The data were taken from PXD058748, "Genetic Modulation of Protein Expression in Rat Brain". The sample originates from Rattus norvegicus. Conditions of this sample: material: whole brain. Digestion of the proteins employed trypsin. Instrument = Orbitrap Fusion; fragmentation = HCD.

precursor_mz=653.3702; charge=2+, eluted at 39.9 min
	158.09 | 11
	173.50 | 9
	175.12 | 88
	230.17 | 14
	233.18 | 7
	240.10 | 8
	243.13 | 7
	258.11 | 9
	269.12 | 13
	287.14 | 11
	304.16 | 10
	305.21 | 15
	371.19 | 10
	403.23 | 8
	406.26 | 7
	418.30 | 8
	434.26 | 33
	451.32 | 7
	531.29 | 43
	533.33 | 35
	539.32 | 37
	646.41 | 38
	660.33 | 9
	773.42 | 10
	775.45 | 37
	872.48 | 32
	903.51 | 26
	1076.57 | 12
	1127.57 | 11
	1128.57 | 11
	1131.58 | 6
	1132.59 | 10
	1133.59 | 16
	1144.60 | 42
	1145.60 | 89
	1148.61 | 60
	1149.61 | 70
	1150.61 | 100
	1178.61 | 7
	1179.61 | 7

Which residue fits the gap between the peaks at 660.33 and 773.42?
Gap of 113.09 observed, consistent with residue mass 113.08 for leucine or isoleucine (L/I).

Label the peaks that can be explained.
{"y1-NH3": 158.09, "y1": 175.12, "EQ-H2O internal": 240.10, "LE internal": 243.13, "EQ internal": 258.11, "y2-NH3": 287.14, "y2": 304.16, "tag ion": 305.21, "LEQ internal": 371.19, "y3": 403.23, "a1": 406.26, "b1": 434.26, "y4": 531.29, "b2": 533.33, "b3": 646.41, "y5": 660.33, "y6": 773.42, "b4": 775.45, "y7": 872.48, "b5": 903.51}

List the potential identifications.
[TMTpro]-EVLEQVER (firm)